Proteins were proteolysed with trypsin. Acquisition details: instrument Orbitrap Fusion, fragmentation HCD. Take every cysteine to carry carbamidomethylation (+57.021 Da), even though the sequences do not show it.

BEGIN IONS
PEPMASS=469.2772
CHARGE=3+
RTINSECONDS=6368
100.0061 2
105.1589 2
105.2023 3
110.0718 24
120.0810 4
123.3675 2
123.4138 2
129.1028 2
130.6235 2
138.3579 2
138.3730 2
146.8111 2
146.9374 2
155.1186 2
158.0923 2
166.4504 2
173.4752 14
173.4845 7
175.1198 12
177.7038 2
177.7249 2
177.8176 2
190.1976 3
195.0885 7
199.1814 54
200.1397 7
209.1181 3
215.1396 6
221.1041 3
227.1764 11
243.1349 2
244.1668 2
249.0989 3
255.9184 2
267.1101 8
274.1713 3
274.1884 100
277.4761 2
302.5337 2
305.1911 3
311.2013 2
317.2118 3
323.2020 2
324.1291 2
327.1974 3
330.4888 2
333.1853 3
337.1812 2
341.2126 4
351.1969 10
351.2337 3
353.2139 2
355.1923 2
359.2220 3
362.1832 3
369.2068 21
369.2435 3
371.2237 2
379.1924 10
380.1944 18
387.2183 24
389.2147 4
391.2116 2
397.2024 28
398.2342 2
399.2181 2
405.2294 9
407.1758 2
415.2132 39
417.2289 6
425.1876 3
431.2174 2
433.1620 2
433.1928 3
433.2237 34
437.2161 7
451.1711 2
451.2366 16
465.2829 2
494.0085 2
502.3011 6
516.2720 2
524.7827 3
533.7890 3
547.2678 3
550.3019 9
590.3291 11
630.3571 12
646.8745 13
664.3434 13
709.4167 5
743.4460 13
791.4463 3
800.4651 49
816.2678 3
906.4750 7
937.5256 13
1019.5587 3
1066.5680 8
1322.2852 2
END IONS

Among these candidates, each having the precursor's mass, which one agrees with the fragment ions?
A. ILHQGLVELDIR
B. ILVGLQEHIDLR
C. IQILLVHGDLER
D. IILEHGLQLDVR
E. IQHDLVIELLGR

D, i.e. IILEHGLQLDVR. Matched b and y ion counts: 5 for A, 5 for B, 2 for C, 13 for D and 2 for E.

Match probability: 99%
Peak annotations: {"H immonium": 110.0718, "y(1)-NH3": 158.0923, "y(1)": 175.1198, "int HG": 195.0885, "a(2)": 199.1814, "int LE-CO": 215.1396, "b(2)": 227.1764, "int LE": 243.1349, "int EH-H2O": 249.0989, "int EH": 267.1101, "y(2)": 274.1884, "int EHG": 324.1291, "int LEH-H2O": 362.1832, "int LEH": 380.1944, "y(3)": 389.2147, "int LEHG": 437.2161, "y(4)": 502.3011, "y(9)-H2O++": 524.7827, "y(9)++": 533.7890, "y(10)++": 590.3291, "y(5)": 630.3571, "y(11)++": 646.8745, "y(6)": 743.4460, "y(7)": 800.4651, "y(8)": 937.5256, "y(9)": 1066.5680}